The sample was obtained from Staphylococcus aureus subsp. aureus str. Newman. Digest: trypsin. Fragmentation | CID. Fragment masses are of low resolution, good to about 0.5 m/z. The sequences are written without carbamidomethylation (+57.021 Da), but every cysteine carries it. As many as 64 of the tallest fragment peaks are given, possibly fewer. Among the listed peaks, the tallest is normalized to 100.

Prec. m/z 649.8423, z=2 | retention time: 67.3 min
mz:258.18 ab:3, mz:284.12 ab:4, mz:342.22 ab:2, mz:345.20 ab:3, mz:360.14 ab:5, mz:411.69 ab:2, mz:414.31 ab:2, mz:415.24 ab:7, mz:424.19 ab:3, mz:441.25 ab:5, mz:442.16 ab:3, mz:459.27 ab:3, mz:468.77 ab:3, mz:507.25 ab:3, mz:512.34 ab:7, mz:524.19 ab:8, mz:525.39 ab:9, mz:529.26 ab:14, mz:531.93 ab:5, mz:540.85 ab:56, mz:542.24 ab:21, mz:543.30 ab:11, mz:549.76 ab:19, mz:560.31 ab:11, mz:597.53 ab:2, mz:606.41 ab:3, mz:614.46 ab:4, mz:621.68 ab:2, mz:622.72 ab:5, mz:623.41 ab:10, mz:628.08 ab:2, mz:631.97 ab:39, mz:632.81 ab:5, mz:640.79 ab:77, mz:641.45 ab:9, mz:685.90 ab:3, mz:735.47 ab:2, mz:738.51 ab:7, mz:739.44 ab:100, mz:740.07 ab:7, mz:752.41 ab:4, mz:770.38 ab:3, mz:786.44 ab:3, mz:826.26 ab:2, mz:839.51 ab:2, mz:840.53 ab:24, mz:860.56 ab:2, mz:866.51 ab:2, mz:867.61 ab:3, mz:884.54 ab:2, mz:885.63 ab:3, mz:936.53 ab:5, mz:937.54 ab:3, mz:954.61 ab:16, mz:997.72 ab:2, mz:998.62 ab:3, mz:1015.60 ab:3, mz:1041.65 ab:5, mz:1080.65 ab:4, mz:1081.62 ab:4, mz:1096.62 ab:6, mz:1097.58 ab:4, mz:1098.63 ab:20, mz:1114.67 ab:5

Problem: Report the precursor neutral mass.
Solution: It is 1297.670 Da, since (m/z − 1.00728) × 2 gives that value.

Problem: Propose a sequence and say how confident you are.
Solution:
1) SLGSNTPINMVR[Label:13C(6)15N(4)], 99%

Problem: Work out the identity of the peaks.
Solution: y2 284.12 | y3 415.24 | y4 529.26 | y6 739.44 | y7 840.53 | y8 954.61 | y9 1041.65 | y10 1098.63 | y10++ 549.76 | y11++ 606.41 | b3 258.18 | b4 345.20 | b5 459.27 | b6 560.31 | b8 770.38 | b9 884.54 | b10 1015.60 | b11 1114.67 | y8-H2O 936.53 | y10-H2O 1080.65 | y10-NH3 1081.62 | y10-H2O++ 540.85 | b5-H2O 441.25 | b6-H2O 542.24 | b8-H2O 752.41 | b9-H2O 866.51 | b11-H2O 1096.62 | prec-H2O++ 640.79

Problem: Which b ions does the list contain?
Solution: b3, b4, b5, b6, b8, b9, b10 and b11.

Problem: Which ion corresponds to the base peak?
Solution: The peak at m/z 739.44 belongs to y6, i.e. the last 6 residues (PINMVR), charge 1+.

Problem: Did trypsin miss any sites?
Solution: No, none.

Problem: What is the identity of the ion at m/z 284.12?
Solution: The signal at m/z 284.12 corresponds to y2, namely the last 2 residues (VR), charge 1+.